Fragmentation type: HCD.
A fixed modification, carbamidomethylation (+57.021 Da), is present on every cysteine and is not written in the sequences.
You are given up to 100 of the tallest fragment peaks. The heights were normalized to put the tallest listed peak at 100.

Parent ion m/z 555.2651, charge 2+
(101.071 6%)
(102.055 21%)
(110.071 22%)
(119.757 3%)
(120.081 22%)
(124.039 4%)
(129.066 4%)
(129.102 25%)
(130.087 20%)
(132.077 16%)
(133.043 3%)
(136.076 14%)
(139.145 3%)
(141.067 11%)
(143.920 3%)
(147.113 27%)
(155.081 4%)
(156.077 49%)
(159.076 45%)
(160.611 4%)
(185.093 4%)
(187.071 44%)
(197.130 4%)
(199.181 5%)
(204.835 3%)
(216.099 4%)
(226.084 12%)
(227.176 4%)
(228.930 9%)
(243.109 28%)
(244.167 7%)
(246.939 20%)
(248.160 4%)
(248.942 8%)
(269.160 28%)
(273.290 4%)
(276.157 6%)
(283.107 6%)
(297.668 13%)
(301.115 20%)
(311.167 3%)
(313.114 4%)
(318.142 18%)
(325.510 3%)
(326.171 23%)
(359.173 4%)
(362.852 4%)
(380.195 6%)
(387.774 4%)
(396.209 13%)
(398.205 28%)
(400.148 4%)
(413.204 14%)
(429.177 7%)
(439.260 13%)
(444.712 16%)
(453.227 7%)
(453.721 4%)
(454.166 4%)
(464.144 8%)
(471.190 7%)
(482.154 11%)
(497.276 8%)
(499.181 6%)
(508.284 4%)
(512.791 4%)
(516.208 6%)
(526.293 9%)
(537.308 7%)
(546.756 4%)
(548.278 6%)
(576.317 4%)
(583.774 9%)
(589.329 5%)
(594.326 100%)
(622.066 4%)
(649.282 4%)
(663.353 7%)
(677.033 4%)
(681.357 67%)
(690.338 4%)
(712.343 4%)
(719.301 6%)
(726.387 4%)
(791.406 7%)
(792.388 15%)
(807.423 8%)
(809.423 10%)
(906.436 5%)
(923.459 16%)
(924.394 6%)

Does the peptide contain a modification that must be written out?
No reportable modification.

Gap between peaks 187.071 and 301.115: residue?
The spacing of 114.044 matches asparagine (N), whose residue mass is 114.043.

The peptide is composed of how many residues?
10 residues in total.

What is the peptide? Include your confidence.
GENQSPVELH (0.99)

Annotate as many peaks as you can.
101.071 imm. Q
102.055 imm. E
110.071 imm. H
156.077 y1
159.076 a2
185.093 internal SP
187.071 b2
197.130 internal PV
216.099 internal QS
243.109 internal NQ
269.160 y2
283.107 b3-H2O
297.668 y5^2
301.115 b3
326.171 internal PVE
380.195 y3-H2O
396.209 y7-H2O^2
398.205 y3
413.204 internal SPVE
429.177 b4
453.227 y8-H2O^2
453.721 y8-NH3^2
497.276 y4
499.181 b5-NH3
516.208 b5
546.756 prec-NH3^2
576.317 y5-H2O
594.326 y5
663.353 y6-H2O
681.357 y6
791.406 y7-H2O
792.388 y7-NH3
809.423 y7
906.436 y8-NH3
923.459 y8

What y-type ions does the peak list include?
y1, y2, y3, y4, y5, y6, y7 and y8.

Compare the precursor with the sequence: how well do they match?
m/z calculated: 555.2647. Resulting error: +0.7 ppm.

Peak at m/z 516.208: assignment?
The peak at m/z 516.208 belongs to b5, i.e. the first 5 residues (GENQS), charge 1+.